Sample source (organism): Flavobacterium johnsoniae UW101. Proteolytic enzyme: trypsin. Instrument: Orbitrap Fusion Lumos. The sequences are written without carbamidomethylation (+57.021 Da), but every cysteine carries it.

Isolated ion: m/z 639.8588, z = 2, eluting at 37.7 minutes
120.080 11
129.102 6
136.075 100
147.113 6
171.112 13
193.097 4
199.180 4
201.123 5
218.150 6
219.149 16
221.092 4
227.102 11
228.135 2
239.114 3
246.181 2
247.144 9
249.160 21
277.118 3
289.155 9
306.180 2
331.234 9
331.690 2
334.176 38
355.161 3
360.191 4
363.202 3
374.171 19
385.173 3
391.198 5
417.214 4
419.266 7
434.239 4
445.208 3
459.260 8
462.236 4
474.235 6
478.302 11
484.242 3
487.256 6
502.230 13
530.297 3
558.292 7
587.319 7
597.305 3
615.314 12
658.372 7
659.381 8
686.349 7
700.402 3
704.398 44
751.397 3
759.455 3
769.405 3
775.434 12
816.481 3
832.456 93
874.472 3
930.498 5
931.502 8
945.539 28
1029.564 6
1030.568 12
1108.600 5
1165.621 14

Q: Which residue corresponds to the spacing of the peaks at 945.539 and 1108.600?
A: Here the gap is 163.061, a match for tyrosine (Y) with its residue mass of 163.063.

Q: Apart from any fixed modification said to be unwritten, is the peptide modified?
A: None to report.

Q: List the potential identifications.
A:
1. IGYIGAPEFIAK (confidence 0.99)

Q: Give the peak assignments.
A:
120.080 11 Imm-F
129.102 6 y1-18
136.075 100 Imm-Y
147.113 6 y1
171.112 13 b2
193.097 4 GY-28 internal
199.180 4 unknown
201.123 5 y2-17
218.150 6 y2
219.149 16 unknown
221.092 4 GY internal
227.102 11 PE internal
228.135 2 unknown
239.114 3 unknown
246.181 2 unknown
247.144 9 unknown
249.160 21 unknown
277.118 3 EF internal
289.155 9 unknown
306.180 2 a3
331.234 9 y3
331.690 2 unknown
334.176 38 b3
355.161 3 GAPE internal
360.191 4 unknown
363.202 3 unknown
374.171 19 PEF internal
385.173 3 unknown
391.198 5 GYIG internal
417.214 4 unknown
419.266 7 unknown
434.239 4 unknown
445.208 3 APEF internal
459.260 8 unknown
462.236 4 unknown
474.235 6 unknown
478.302 11 y4
484.242 3 unknown
487.256 6 PEFI internal
502.230 13 unknown
530.297 3 unknown
558.292 7 PEFIA internal
587.319 7 unknown
597.305 3 unknown
615.314 12 unknown
658.372 7 unknown
659.381 8 unknown
686.349 7 unknown
700.402 3 unknown
704.398 44 y6
751.397 3 unknown
759.455 3 unknown
769.405 3 unknown
775.434 12 y7
816.481 3 unknown
832.456 93 y8
874.472 3 unknown
930.498 5 unknown
931.502 8 unknown
945.539 28 y9
1029.564 6 unknown
1030.568 12 unknown
1108.600 5 y10
1165.621 14 y11

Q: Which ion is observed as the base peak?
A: The signal at m/z 136.075 is annotated Imm-Y: the immonium ion of tyrosine.

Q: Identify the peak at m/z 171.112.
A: The peak at m/z 171.112 is the ion b2, which here means the first 2 residues (IG), charge 1+.

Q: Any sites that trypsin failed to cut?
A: None.